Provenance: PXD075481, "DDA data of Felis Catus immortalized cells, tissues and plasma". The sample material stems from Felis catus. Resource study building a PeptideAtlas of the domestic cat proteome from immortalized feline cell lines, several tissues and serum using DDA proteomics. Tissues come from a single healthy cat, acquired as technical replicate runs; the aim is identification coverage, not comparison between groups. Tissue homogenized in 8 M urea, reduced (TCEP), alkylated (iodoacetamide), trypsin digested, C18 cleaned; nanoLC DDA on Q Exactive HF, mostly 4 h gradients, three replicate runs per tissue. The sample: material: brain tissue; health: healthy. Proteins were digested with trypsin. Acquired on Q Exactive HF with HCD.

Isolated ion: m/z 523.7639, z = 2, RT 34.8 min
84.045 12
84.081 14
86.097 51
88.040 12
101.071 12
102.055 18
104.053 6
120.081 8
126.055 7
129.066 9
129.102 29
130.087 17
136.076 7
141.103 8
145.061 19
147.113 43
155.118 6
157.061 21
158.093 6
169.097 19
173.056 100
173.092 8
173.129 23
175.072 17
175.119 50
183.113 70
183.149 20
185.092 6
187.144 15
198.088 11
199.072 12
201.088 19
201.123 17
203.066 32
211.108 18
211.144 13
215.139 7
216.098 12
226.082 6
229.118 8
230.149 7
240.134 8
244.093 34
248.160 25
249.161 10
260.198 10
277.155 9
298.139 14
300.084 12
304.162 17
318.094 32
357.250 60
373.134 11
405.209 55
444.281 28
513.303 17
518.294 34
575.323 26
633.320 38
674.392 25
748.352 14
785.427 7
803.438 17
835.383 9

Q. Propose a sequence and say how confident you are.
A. DGAEVMSPLK [99%]

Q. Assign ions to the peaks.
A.
84.05 → immonium E-H2O
84.08 → immonium K-NH3
86.10 → immonium L/I
88.04 → a1
102.06 → immonium E
104.05 → immonium M
129.10 → y1-H2O
130.09 → y1-NH3
145.06 → a2
147.11 → y1
173.06 → b2
216.10 → a3
226.08 → b3-H2O
244.09 → b3
260.20 → y2
357.25 → y3
373.13 → b4
444.28 → y4
575.32 → y5
674.39 → y6
785.43 → y7-H2O
803.44 → y7

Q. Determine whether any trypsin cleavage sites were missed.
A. No site was missed.

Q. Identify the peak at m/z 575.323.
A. m/z 575.323 represents y5, namely the last 5 residues (MSPLK), charge 1+.

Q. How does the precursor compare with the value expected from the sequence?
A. The m/z calculates to 523.7630, so the error is +1.8 ppm.

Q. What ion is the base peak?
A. The ion b2 gives the peak at m/z 173.056; it corresponds to the first 2 residues (DG), charge 1+.